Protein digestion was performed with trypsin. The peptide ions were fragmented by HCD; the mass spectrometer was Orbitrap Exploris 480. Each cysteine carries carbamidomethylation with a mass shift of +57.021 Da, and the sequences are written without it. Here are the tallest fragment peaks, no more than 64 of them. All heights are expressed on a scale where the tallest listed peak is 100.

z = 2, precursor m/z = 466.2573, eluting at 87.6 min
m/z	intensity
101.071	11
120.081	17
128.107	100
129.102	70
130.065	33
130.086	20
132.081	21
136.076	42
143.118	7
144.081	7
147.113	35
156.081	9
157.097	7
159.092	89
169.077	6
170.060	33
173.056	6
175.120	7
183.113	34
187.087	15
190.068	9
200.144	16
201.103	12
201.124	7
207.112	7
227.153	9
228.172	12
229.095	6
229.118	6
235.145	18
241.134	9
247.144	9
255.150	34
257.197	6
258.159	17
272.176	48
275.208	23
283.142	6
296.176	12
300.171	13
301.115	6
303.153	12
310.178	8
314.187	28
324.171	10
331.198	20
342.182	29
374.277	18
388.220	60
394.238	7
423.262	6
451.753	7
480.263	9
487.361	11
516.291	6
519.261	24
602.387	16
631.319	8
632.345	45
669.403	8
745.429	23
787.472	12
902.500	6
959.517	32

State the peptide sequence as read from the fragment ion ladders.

Given a precursor m/z of 466.2573 and a charge of 2+, the neutral mass equals 930.500 Da.

The y-ion series, read from the C-terminus, with a start of 19.018 (water plus a proton):
y1 147.113: +128.095 = K
y3 331.198: +184.085 = tentatively P + S, order unknown
y4 388.220: +57.022 = G
y5 519.261: +131.041 = M
y6 632.345: +113.084 = L/I
y7 745.429: +113.084 = L/I
Difference between MH+ and the last y ion: 186.08 = W

Combined: WLLMG[184.085]K. These steps give only the mass of each gap. L is written for L/I.

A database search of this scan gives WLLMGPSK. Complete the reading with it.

- PS: calculated 184.085, observed 184.085
The whole peptide comes to 930.500 Da, against 930.500 measured.

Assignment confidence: very high
Marked peaks:
  159.09 imm(W)
  129.10 y1-H2O
  388.22 y4
  272.18 a2
  632.35 y6
  147.11 y1
  519.26 y5
  745.43 y7
  331.20 y3
  130.09 y1-NH3
  300.17 b2